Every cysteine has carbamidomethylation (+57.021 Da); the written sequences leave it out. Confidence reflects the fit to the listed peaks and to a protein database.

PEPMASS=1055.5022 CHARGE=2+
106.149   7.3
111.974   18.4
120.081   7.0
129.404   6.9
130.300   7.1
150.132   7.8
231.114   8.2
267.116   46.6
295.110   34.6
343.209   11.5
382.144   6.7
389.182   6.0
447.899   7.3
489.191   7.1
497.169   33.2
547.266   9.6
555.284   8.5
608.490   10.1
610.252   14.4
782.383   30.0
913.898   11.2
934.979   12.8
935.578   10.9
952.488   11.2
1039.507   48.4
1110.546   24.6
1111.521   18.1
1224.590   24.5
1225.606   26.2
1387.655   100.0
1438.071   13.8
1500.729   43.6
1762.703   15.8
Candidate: M(ox)FSDLIYNASGITFSASNR 99%
Formula: C92H140N24O31S
Theoretical neutral mass: 2108.9837 Da
Error: +2.9 ppm
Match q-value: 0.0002
Source protein: protein-glutamate O-methyltransferase (cheR, S6A8K1)
Protein positions: 12-30
Measured neutral mass: 2108.990 Da
Ion assignments: 782.383 = y_7+, 952.488 = y_9+, 1039.507 = y_10+, 1110.546 = y_11+, 1224.590 = y_12+, 1387.655 = y_13+, 1500.729 = y_14+, 295.110 = b_2+, 382.144 = b_3+, 497.169 = b_4+, 610.252 = b_5+, 547.266 = y_11-NH3++, 267.116 = a_2+, 120.081 = imm F

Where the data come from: Recorded for this sample: organism: Treponema pedis; material: cell pellet. Proteins were digested with trypsin. Measurements were performed with Q Exactive as the instrument.